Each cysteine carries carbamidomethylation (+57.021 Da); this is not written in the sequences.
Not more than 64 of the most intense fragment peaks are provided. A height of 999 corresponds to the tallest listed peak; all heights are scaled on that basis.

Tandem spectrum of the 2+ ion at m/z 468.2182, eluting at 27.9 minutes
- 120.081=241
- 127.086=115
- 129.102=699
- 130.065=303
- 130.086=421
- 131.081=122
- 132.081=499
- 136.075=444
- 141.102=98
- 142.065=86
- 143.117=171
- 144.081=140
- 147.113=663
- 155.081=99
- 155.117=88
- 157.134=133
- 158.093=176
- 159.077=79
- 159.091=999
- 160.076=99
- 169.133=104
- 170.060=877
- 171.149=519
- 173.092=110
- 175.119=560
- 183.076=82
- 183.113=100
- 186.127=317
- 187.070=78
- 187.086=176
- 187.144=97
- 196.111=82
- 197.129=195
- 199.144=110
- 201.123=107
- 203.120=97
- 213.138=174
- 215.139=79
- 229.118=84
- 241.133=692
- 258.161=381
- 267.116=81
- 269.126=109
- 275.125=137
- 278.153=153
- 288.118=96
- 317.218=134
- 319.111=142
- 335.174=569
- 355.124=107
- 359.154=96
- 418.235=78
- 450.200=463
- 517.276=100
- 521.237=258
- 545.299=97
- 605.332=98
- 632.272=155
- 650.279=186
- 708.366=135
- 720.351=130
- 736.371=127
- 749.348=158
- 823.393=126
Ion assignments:
| m/z | ion |
|---|---|
| 147.113 | y1 +K |
| 278.153 | y2 +M |
| 335.174 | y3 +G |
| 450.200 | y4 +N(+0.98) |
| 521.237 | y5 +A |
| 650.279 | y6 +E |
| 749.348 | y7 +V |
| 129.102 | y1-H2O |
| 130.086 | y1-NH3 |
| 632.272 | y6-H2O |
| 258.161 | a2 |
| 159.091 | W immonium |
Peptide call: WVEAN(+0.98)GMK [0.99]
Molecular formula: C41H62N10O13S
Error: -0.0 ppm
Matched intensity: 35%
Bonds covered: 7 of 7
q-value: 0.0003
Protein's organism: Proteus mirabilis

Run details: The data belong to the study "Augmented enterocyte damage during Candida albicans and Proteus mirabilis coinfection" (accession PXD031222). The study covers Candida albicans and Proteus mirabilis HI4320. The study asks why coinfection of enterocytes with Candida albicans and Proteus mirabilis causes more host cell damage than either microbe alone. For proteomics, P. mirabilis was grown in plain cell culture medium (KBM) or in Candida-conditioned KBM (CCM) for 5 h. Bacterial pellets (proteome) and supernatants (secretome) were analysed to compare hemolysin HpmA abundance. Cleavage enzyme: trypsin. Data acquired on Q Exactive HF.